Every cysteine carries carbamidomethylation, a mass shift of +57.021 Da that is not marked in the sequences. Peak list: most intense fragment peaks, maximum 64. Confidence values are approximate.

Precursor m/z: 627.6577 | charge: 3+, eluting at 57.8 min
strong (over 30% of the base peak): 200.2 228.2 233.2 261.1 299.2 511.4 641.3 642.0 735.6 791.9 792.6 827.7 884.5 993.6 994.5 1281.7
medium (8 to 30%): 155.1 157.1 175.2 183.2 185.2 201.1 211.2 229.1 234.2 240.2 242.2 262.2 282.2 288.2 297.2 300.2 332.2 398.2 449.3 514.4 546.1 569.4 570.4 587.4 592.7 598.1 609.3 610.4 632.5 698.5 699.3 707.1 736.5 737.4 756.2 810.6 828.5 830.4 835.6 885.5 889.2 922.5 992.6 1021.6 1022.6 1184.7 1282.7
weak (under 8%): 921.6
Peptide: NLALGMPYHGEEPLALR
Confidence in the match: 90%
Molecular formula: C84H133N23O24S | Error: -5.4 ppm | Matched intensity: 52% | Backbone bonds with an ion: 12 of 16 | Protein's organism: Homo sapiens | Order not fixed by the main ion series: N1-L2, G10-E11, P13-A15
Fragment annotation:
157.1	y(1)-H2O
175.2	y(1)
200.2	a(2)
211.2	b(2)-NH3
228.2	b(2)
282.2	b(3)-NH3
288.2	y(2)
299.2	b(3)
511.4	y(9)(2+)
569.4	y(5)
570.4	y(5) 13C
592.7	y(10)(2+) or b(11)(2+)
632.5	y(11)-H2O(2+)
641.3	y(11)(2+)
698.5	y(6)
707.1	y(12)(2+)
735.6	y(13)(2+)
791.9	y(14)(2+)
827.7	y(15)(2+)
884.5	y(8)
885.5	y(8) 13C
1021.6	y(9)
1022.6	y(9) 13C
1184.7	y(10)
1281.7	y(11)
1282.7	y(11) 13C

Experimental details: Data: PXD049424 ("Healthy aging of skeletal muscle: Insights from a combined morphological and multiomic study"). organism=Homo sapiens. Experimental condition: material: skeletal muscle biopsy; clinical group: healthy (no neuromuscular disorder); extract: whole tissue protein lysate, tryptic digest. Proteins were cut into peptides with trypsin. Measured on Orbitrap Fusion Lumos (HCD). MS2 resolution: low (0.5 m/z tolerance).